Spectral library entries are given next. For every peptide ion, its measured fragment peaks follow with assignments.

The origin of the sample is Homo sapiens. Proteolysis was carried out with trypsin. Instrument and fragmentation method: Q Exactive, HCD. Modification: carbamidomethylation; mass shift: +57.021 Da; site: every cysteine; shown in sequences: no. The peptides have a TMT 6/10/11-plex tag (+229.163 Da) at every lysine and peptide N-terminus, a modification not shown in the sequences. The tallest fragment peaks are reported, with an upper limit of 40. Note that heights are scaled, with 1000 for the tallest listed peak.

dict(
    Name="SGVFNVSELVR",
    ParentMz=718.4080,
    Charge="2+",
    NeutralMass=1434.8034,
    x=[120.08,158.09,173.15,175.12,186.15,188.16,217.08,230.17,248.18,257.16,262.12,289.21,317.20,330.17,374.22,376.28,387.27,417.24,445.30,451.75,473.29,620.36,709.40,734.40,805.48,816.46,833.47,902.49,920.51,963.53,1031.54,1049.55,1119.62,1162.63,1206.65,1263.68,1277.68,1278.68,1280.69,1281.69],
    y=[237,153,118,813,107,143,104,1000,353,173,167,144,265,107,337,160,416,105,366,128,575,337,170,860,137,121,280,155,177,264,112,542,286,219,365,152,435,690,532,934],
    assignment=["immonium F","y1-NH3","","y1","","","int. SE","intact tag","","y2-NH3","int. FN","a1","b1","int. SEL","b2","","y3","","a3","","b3","b4","parent-H2O²⁺","b5","a6","y7","b6","b7-H2O","b7","y8","b8-H2O","b8","y10","b9","","","","","",""]
)
Confidence: very high, 99%

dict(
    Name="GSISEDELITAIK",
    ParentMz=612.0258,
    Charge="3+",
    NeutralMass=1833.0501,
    x=[120.08,145.10,173.09,197.13,215.14,227.07,230.17,245.08,248.18,332.11,346.23,374.22,376.28,456.34,457.30,459.31,463.31,487.31,489.36,527.38,556.33,560.40,574.34,598.41,661.45,675.38,703.39,711.50,760.46,774.53,818.41,840.54,841.55,919.46,947.45,1032.54,1060.54,1065.59,1067.60,1068.60],
    y=[39,69,47,76,55,42,407,148,71,46,25,86,691,48,56,54,47,261,662,56,82,336,126,165,484,25,187,93,39,96,738,74,86,193,1000,82,249,62,24,65],
    assignment=["","int. TA-CO","int. TA","int. IT-H2O","int. IT","int. ED-H2O","intact tag","int. ED","","int. SED","a2","b2","y1","","","a3","","b3","y2","","b4-H2O","y3","b4","","y4","a5","b5","","","y5","b6","","","a7","b7","a8","b8","","",""]
)
Confidence: very high, 99%

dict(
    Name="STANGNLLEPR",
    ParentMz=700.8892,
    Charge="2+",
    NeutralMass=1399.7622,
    x=[140.08,158.09,173.15,175.12,188.16,230.17,248.18,255.14,272.17,289.21,317.20,376.28,390.25,418.25,444.29,461.29,489.29,490.32,603.33,627.38,660.35,692.38,746.38,774.39,822.45,859.48,887.48,975.50,983.53,1000.56,1084.58,1101.60,1103.54,1129.60,1171.60,1227.63,1242.64,1243.64,1245.65,1246.65],
    y=[34,89,31,221,48,637,81,223,1000,38,77,153,35,89,36,35,101,163,42,96,44,41,204,421,30,115,276,43,97,152,84,41,86,186,104,31,44,176,135,313],
    assignment=["","y1-NH3","","y1","","intact tag","","y2-NH3","y2","a1","b1","","a2","b2","","a3","b3","","b4","y5","b5","parent-NH3²⁺","","b6","","a7","b7","","y9","b8","y10","","","b9","","","","","",""]
)
Confidence: very high, 99%

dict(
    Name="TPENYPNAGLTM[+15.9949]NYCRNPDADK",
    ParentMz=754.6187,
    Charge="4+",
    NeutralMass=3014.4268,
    x=[136.08,167.08,184.11,200.64,212.10,230.17,234.12,262.12,283.14,303.22,323.14,331.22,341.15,376.28,433.30,491.30,557.31,562.34,602.80,643.36,671.36,673.37,684.33,690.40,724.33,732.84,741.35,774.36,774.42,803.48,806.42,811.38,824.39,824.89,833.40,834.42,918.45,953.97,1010.99,1059.51],
    y=[560,82,59,74,227,301,99,62,115,81,53,379,85,424,274,53,297,460,90,140,1000,117,62,242,107,76,83,71,141,175,306,72,96,134,165,579,133,94,62,114],
    assignment=["immonium Y","","int. PN-CO","","int. PN","intact tag","","","int. PNA","a1","int. PEN-H2O","b1","int. PEN","y1","","y2","b3","y3","y8²⁺","a4","b4","","y9²⁺","","","y10-NH3²⁺","y10²⁺","","y5","","a5","","","","","b5","","","",""]
)
Confidence: high, 90%

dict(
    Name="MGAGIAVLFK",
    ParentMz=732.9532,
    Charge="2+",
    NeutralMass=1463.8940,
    x=[120.08,136.08,159.09,175.12,176.16,188.16,230.17,248.18,274.19,297.68,315.26,333.22,343.25,345.20,361.21,376.28,418.23,461.27,489.27,504.33,523.34,546.29,601.33,614.37,631.38,636.43,659.38,730.41,735.50,801.49,806.53,829.48,942.57,976.63,1089.64,1104.70,1235.75,1306.77,1307.77,1310.78],
    y=[211,57,48,95,52,82,1000,237,59,60,45,170,58,64,172,501,151,88,177,126,279,380,50,81,215,263,307,551,119,54,175,396,213,85,61,115,76,86,271,105],
    assignment=["immonium F","","","","","","intact tag","","","","","a1","","","b1","y1","b2","a3","b3","","y2","b4","","","a5","y3","b5","b6","y4","a7","y5","b7","b8","y7","b9","y9","","","",""]
)
Confidence: very high, 99%